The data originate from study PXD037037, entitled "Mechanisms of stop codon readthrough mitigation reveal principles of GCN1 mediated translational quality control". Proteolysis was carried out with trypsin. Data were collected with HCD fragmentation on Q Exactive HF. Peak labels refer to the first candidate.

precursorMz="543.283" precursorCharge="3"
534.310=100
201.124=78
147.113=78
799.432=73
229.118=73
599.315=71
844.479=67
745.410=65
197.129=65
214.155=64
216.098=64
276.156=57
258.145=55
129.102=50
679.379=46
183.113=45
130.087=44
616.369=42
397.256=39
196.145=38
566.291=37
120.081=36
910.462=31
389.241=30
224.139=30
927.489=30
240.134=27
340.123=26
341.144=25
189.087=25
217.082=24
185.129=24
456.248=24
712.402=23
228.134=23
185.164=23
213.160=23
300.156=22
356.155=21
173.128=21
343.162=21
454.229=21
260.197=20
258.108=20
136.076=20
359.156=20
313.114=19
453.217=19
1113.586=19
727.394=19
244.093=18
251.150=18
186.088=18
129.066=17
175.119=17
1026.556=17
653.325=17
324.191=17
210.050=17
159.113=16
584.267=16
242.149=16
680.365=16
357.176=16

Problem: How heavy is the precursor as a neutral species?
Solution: From (m/z − 1.00728) × 3 we get 1626.827 Da.

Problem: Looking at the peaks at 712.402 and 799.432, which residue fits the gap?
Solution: gap=87.030; residue=serine (S); residue mass=87.032

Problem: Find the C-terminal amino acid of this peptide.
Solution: The residue is lysine (K).

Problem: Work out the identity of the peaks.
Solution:
147.113,y1 +K
260.197,y2 +L
397.256,y3 +H
599.315,y5 +SD
712.402,y6 +I
799.432,y7 +S
927.489,y8 +Q
1026.556,y9 +V
1113.586,y10 +S
229.118,b2 +LD
129.102,y1-H2O
130.087,y1-NH3
910.462,y8-NH3
584.267,b6-H2O
201.124,a2
240.134,internal ASV-H2O
258.145,internal ASV
340.123,internal SDH

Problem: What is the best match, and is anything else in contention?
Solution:
1. LDTNASVQSISDHLK	firm